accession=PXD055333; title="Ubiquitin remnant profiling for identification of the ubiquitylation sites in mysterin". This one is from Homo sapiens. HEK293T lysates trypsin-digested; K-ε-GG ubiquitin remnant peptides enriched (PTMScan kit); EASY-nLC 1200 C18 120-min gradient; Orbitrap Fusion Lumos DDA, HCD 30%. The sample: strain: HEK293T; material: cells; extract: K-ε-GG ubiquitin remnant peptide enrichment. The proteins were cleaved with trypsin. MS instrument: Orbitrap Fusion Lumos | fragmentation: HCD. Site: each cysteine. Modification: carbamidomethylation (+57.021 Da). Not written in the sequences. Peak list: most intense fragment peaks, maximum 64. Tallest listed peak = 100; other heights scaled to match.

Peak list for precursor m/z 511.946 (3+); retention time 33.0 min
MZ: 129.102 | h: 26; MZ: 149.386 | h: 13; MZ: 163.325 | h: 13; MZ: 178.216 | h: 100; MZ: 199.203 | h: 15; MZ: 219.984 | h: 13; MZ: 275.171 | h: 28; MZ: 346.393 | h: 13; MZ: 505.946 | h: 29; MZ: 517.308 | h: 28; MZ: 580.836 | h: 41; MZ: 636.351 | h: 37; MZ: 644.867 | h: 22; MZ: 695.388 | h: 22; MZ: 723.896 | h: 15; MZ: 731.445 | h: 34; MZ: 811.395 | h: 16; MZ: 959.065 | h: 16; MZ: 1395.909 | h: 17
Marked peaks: y3 +GAK at 275.171, y4 +K(+114.04) at 517.308, y6 +TL at 731.445, y10++ at 580.836, y11++ +Q at 644.867, y12++ +T at 695.388, y13++ +G at 723.896, y1-H2O at 129.102, y11-NH3++ at 636.351, p-H2O+++ at 505.946
Match: SGTQSDKVTLK(+114.04)GAK (prob. 98%)
Elemental formula: C63H112N20O24 | Theoretical neutral mass: 1532.8158 Da | Observed mass: 1532.816 Da | Residues the ladder does not order: S5-V8, T9-L10, G12-K14